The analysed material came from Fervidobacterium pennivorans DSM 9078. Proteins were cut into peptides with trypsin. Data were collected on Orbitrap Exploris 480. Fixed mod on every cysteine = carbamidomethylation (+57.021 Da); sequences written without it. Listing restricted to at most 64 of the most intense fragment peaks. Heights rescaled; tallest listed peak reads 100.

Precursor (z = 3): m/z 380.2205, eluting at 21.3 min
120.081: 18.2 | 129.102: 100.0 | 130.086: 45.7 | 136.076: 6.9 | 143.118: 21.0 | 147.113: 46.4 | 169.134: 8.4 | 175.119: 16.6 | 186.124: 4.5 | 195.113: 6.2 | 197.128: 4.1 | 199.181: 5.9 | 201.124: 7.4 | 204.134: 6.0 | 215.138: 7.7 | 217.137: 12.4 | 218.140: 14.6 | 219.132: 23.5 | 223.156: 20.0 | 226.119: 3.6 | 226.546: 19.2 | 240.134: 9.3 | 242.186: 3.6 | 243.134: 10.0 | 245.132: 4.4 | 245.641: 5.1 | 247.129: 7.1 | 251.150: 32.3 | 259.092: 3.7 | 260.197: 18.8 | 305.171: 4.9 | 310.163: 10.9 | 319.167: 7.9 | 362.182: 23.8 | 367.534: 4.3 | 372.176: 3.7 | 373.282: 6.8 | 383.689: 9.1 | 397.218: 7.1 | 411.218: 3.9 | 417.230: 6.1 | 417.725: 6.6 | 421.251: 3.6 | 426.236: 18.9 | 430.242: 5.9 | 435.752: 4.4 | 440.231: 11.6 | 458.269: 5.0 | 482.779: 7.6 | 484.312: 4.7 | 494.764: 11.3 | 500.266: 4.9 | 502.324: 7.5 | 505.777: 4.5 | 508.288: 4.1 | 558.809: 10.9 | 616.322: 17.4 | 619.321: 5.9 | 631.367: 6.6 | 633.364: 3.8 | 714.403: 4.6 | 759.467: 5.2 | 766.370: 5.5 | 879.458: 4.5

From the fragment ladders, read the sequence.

The precursor sits at m/z 380.2205 with charge 3+, so the neutral mass is 1137.640 Da.

y-ion series, C-terminus onward, starting at 19.018 (water plus a proton):
y1 147.113: +128.095 = K
y2 260.197: +113.084 = L/I
y3 373.282: +113.085 = L/I
y4 502.324: +129.042 = E
y5 631.367: +129.043 = E
y6 759.467: +128.100 = K
Last y -> MH+ (whole peptide): 379.18 = unidentified residues

The b series is read from the N-terminus and starts from a proton (1.007):
b2 251.150: +250.143 = a gap that fits H + L/I (order open)
b4 508.288: +257.138 = a gap that fits E + K, or R + T (order open)
b6 766.370: +258.082 = possibly E + E
b7 879.458: +113.088 = L/I
Remainder from the last b ion to MH+ minus water: 241.18 = a gap that fits K + L/I (order open)

Between the cleavages of b 251.150 and y 759.467, by the precursor mass: 129.04 = E

Putting the steps together: [gap 250.143]EKEELLK. This is not a full sequence. L = Leu or Ile.

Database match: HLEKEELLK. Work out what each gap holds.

250.143 Da is HL, whose residues add up to 250.143.
The whole peptide comes to 1137.639 Da, against 1137.640 measured.

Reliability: high
Marked peaks: y1-H2O = 129.102, y1-NH3 = 130.086, y1 = 147.113, a2 = 223.156, y2-H2O = 242.186, b4-H2O++ = 245.641, b2 = 251.150, y2 = 260.197, b5-H2O++ = 310.163, b5++ = 319.167, b3-H2O = 362.182, int(EEL) = 372.176, y3 = 373.282, b6++ = 383.689, y7-H2O++ = 435.752, b7++ = 440.231, y4-H2O = 484.312, y4 = 502.324, b4 = 508.288, b5-H2O = 619.321, y5 = 631.367, y6 = 759.467, b6 = 766.370, b7 = 879.458